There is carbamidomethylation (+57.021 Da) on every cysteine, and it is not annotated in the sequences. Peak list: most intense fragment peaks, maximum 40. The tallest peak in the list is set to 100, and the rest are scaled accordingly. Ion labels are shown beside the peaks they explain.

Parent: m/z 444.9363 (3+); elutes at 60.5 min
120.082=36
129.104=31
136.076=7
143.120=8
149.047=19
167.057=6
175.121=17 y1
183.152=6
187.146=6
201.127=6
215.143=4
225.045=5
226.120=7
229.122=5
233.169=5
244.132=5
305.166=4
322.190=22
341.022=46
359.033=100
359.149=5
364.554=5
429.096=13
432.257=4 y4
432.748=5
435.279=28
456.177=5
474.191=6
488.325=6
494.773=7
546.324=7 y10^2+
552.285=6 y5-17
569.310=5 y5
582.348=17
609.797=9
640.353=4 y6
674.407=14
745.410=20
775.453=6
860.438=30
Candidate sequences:
#1 AGLPLQLAHLGSR - high
Modified residues: none
Molecular formula: C59H101N19O16
Monoisotopic mass: 1331.7674 Da
Backbone bonds with an ion: 5 of 12
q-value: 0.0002
Protein: Testis-expressed protein 10 (TEX10, Q9NXF1)
Protein's organism: Homo sapiens
Observed mass: 1331.787 Da
Residues the ladder does not order: A1-L3, P4-L7, L10-S12

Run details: Source organism: Homo sapiens. Protease for the digest: trypsin. Instrument: Q Exactive (fragmentation by HCD).